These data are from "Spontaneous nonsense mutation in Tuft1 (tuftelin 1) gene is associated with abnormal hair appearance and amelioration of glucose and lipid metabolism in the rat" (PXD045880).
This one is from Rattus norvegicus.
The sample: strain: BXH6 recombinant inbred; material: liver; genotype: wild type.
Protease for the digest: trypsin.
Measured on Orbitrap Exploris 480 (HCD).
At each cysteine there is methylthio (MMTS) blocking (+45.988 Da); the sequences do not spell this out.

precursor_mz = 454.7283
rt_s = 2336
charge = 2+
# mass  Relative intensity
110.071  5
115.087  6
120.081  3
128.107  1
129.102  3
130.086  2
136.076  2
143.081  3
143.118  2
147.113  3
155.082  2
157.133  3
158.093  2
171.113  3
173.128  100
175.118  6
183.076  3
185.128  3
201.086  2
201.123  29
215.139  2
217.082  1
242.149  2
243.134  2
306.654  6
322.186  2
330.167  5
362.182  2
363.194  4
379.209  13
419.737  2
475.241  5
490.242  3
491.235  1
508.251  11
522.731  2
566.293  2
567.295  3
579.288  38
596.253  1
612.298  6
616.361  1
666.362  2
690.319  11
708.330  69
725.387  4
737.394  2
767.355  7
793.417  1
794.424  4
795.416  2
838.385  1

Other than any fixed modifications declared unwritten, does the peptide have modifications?
None.

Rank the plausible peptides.
SLEAEGFR
Reliability: secure

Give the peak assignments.
173.128 a_2 | 708.330 y_6 | 579.288 y_5 | 201.123 b_2 | 379.209 y_3 | 508.251 y_4 | 690.319 y_6-H2O | 175.118 y_1 | 330.167 b_3 | 120.081 F immonium | 490.242 y_4-H2O | 183.076 int(EA-H2O) | 158.093 y_1-NH3 | 243.134 int(LE) | 201.086 int(EA) | 362.182 y_3-NH3 | 215.139 int(LE-CO) | 322.186 y_2

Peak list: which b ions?
b2 and b3.

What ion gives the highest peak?
Peak m/z 173.128 -> a_2: the first 2 residues (SL), charge 1+, minus CO.

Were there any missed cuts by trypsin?
No.